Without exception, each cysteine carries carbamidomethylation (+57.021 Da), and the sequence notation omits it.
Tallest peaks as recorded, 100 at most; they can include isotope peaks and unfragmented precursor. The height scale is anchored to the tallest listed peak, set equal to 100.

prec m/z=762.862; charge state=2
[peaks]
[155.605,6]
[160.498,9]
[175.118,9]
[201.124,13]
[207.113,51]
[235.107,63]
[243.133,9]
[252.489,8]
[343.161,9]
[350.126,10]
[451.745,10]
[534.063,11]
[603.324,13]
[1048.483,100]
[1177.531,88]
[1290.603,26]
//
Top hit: AYLEGECVEWLR
Confidence in the match: 90%
Also possible: n/a
Modifications: only the fixed ones; Monoisotopic mass: 1523.7079 Da; Taxon: Homo sapiens; Residues whose order the peaks leave open: A1-Y2, G5-V8, E9-L11
Labelled peaks: y1 (175.118), a2 (207.113), b2 (235.107), LE internal (243.133), y4 (603.324), y8 (1048.483), y9 (1177.531), y10 (1290.603)

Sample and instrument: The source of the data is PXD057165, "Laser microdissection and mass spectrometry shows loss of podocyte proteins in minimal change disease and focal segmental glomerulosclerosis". The sample originates from Homo sapiens. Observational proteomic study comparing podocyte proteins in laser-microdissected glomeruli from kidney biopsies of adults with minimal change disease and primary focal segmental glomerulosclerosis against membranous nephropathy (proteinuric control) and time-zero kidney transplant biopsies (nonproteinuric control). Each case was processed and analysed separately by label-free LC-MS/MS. FFPE kidney sections on PEN slides, deparaffinized; glomeruli laser-microdissected; proteins extracted by heating at 98°C in Tris/zwittergent, reduced with TCEP, alkylated with iodoacetamide, digested with trypsin/LysC; label-free LC-MS/MS on Q Exactive. Sample conditions: material: kidney glomeruli (laser-microdissected, FFPE biopsy); clinical group: minimal change disease. The peptides result from digestion with trypsin. MS/MS acquired on Q Exactive.